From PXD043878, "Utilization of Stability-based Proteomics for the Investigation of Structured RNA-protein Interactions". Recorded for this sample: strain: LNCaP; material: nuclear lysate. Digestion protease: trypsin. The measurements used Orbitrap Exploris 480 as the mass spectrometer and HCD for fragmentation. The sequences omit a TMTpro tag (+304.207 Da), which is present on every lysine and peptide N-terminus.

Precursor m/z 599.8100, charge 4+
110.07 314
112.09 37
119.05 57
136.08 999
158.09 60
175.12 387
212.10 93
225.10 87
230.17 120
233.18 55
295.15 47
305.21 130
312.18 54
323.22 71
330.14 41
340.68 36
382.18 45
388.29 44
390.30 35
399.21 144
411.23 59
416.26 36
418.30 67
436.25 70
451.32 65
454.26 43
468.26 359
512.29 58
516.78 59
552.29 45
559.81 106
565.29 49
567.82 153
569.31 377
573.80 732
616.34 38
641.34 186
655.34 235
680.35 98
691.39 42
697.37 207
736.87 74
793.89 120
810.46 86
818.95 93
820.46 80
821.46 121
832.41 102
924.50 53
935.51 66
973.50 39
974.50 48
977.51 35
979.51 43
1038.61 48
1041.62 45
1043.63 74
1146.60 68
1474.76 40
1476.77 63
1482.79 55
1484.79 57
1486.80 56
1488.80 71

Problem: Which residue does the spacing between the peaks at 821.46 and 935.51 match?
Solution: They sit 114.05 apart, and that matches asparagine (N) (residue mass 114.04).

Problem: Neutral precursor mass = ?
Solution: Subtract 1.00728 from the m/z and multiply the result by 4: 2395.211 Da.

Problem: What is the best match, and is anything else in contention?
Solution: RMTQNPNYYNLQGISHR [very strong, 99%]

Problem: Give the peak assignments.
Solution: 175.12 is y1; 312.18 is y2; 399.21 is y3; 512.29 is y4; 569.31 is y5; 697.37 is y6; 810.46 is y7; 924.50 is y8; 821.46 is b4; 411.23 is b4++; 935.51 is b5; 468.26 is b5++; 516.78 is b6++; 1146.60 is b7; 573.80 is b7++; 655.34 is b8++; 736.87 is b9++; 793.89 is b10++; 158.09 is y1-NH3; 295.15 is y2-NH3; 382.18 is y3-NH3; 552.29 is y5-NH3; 680.35 is y6-NH3; 340.68 is y6-NH3++; 565.29 is b7-NH3++; 212.10 is internal NP; 225.10 is internal SH; 110.07 is immonium H; 112.09 is immonium R-NH3; 136.08 is immonium Y; 305.21 is whole tag

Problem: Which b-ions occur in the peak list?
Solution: b4, b5, b6, b7, b8, b9 and b10.

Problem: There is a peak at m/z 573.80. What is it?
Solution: m/z 573.80 represents b7++, namely the first 7 residues (RMTQNPN), charge 2+.

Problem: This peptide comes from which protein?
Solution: U5 small nuclear ribonucleoprotein 200 kDa helicase (SNRNP200, O75643), residues 1763 to 1779.

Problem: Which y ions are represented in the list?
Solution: y1, y2, y3, y4, y5, y6, y7 and y8.